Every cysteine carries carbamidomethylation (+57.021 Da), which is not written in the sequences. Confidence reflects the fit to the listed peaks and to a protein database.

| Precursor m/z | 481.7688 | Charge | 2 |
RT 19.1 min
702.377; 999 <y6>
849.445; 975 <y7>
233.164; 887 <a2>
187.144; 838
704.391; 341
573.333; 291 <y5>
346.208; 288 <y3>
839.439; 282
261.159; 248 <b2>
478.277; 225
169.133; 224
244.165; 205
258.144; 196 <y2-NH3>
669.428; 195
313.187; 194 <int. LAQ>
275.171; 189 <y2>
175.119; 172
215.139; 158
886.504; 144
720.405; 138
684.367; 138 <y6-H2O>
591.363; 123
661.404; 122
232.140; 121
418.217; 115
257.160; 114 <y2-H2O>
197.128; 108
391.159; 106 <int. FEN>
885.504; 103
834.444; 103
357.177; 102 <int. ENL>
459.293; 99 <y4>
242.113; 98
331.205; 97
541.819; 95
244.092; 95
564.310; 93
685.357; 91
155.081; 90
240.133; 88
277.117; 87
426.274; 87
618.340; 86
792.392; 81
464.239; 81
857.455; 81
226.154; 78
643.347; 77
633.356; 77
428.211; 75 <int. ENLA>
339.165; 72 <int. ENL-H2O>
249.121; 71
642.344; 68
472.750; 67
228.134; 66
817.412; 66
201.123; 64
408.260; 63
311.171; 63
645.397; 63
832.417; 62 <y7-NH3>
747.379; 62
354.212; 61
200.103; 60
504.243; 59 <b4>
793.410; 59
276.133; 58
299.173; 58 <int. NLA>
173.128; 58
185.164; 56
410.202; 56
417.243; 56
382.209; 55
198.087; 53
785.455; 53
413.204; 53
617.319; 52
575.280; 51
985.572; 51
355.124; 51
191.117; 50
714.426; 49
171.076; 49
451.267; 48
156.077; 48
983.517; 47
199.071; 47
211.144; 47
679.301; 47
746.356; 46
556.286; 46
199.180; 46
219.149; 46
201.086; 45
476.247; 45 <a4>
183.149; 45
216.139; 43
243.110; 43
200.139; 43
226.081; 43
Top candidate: IFENLAQK (0.99)
Modified residues: none
Formula: C44H71N11O13
Monoisotopic mass: 961.5233 Da
Error: -0.2 ppm
Intensity explained: 41%
Bonds covered: 6 of 7
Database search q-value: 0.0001
Measured neutral mass: 961.523 Da
Likely co-fragmented peptide: QNELFVGR, charge 2, m/z 481.76; its peaks: y1 at 175.119 | y2 at 232.140 | b2 at 243.110 | y4 at 478.277 | y5 at 591.363 | y6 at 720.405 | y7 at 834.444

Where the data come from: Sample source (organism): Nicotiana benthamiana. Sample details: material: leaf; treatment: biotin labelling; extract: streptavidin enrichment of biotinylated proteins. The enzyme used for digestion was trypsin. Spectra were acquired by HCD fragmentation; the instrument was Q Exactive.